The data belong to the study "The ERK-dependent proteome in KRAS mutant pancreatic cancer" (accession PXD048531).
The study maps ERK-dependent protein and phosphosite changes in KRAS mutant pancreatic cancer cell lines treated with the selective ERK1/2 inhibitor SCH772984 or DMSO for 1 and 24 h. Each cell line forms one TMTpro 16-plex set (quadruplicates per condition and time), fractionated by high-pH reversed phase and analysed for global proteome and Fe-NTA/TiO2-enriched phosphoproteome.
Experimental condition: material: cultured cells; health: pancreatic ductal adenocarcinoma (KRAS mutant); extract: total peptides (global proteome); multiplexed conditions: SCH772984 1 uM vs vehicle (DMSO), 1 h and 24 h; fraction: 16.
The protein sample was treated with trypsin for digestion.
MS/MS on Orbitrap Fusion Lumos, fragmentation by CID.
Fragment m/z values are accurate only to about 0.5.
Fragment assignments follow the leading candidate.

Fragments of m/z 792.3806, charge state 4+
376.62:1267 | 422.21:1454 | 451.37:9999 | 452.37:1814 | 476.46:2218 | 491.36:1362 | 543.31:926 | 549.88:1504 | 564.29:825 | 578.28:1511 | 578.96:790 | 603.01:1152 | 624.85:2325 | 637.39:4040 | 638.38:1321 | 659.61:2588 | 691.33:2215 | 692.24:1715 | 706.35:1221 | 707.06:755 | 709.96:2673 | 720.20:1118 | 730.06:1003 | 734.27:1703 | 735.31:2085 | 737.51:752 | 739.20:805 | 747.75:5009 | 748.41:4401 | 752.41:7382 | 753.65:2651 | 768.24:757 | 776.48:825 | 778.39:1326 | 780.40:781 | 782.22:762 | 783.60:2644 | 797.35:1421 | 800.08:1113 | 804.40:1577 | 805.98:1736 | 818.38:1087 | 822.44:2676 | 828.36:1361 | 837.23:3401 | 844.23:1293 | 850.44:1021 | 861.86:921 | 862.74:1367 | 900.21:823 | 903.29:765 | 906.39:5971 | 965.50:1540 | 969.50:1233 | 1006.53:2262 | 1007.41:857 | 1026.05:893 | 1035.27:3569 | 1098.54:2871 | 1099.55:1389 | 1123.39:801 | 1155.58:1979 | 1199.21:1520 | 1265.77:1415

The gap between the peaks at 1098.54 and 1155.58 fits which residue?
They sit 57.04 apart, and that matches glycine (G) (residue mass 57.02).

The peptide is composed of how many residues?
The peptide is 22 residues long.

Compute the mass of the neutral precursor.
That works out to 3165.493 Da: (m/z − 1.00728) × 4.

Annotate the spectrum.
451.37 y(1) +K(tmtpro), 637.39 y(2) +W, 752.41 y(3) +D, 730.06 y(9)^2, 837.23 y(11)^2 +VD, 1006.53 y(14)^2 +PEI, 1035.27 y(15)^2 +G, 491.36 b(2) +(tmtpro)-AD, 735.31 b(4) +PF, 822.44 b(5) +S, 969.50 b(6) +F, 1098.54 b(7) +E, 1155.58 b(8) +G, 747.75 b(11)^2 +PEI, 797.35 b(12)^2 +V, 1265.77 b(20)^2, 804.40 b(5)-18, 1199.21 b(19)-18^2, 452.37 y(1)+i, 638.38 y(2)+i

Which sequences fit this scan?
(tmtpro)-ADPFSFEGPEIVDC(cam)DGC(cam)TIDWK(tmtpro) - very high

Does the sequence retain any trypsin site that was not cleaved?
None present.

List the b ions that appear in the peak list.
b2, b4, b5, b6, b7, b8, b11, b12 and b20.

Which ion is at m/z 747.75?
The identity of the m/z 747.75 peak is b(11)^2: the first 11 residues (ADPFSFEGPEI), charge 2+.

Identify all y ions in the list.
y1, y2, y3, y9, y11, y14 and y15.